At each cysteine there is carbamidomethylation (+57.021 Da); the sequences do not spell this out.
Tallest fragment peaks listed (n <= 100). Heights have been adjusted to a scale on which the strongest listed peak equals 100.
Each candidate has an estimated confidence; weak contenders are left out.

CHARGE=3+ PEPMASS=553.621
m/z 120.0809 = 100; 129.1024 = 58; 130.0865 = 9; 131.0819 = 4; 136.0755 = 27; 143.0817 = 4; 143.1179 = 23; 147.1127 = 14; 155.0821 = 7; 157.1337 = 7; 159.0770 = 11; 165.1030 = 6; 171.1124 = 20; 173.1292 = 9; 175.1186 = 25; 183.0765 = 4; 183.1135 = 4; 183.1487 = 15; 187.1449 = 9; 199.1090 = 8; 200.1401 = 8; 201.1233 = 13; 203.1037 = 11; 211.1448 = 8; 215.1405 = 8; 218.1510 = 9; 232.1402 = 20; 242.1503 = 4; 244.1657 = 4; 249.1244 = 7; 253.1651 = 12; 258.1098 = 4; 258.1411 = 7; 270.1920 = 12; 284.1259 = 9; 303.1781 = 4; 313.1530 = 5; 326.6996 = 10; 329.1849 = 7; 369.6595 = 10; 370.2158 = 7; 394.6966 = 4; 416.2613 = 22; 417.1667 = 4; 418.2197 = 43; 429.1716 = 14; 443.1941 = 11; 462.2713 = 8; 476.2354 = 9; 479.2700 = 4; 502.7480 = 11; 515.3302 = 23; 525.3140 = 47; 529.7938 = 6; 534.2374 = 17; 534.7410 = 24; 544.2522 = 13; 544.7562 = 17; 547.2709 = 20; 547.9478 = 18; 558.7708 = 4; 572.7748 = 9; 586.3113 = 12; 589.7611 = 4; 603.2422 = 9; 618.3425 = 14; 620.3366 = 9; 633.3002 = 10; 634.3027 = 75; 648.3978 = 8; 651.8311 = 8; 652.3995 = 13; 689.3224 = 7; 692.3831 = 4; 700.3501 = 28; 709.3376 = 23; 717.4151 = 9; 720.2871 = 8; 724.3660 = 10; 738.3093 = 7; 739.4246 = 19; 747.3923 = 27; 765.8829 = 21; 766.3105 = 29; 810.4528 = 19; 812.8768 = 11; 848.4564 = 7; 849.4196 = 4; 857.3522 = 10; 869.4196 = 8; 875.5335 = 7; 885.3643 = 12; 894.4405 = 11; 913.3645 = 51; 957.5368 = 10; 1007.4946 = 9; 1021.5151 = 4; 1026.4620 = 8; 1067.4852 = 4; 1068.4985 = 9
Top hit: KLDDETFASHVLQR
Assignment confidence: confident, 99%
Mods: none
Formula: C72H115N21O24
Theoretical neutral mass: 1657.8424 Da
Bond coverage: 12 of 13
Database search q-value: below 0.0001
Marked peaks: 175.1186 [y1]; 303.1781 [y2]; 416.2613 [y3]; 515.3302 [y4]; 652.3995 [y5]; 326.6996 [y5++]; 739.4246 [y6]; 370.2158 [y6++]; 810.4528 [y7]; 957.5368 [y8]; 479.2700 [y8++]; 529.7938 [y9++]; 651.8311 [y11++]; 709.3376 [y12++]; 765.8829 [y13++]; 572.7748 [b10++]; 547.9478 [p-NH3+++]; 120.0809 [Imm-F]
Probable co-eluting peptide: DTDRDYFLSAEEAK, 3+, precursor 553.92. Ions: 147.1127 [y1]; 218.1510 [y2]; 476.2354 [y4]; 547.2709 [y5]; 603.2422 [b5]; 634.3027 [y6]; 747.3923 [y7]; 1026.4620 [b8]

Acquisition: Conditions of this sample: organism: Synechococcus; treatment: uninfected. Protease: trypsin. These are HCD spectra acquired on Q Exactive.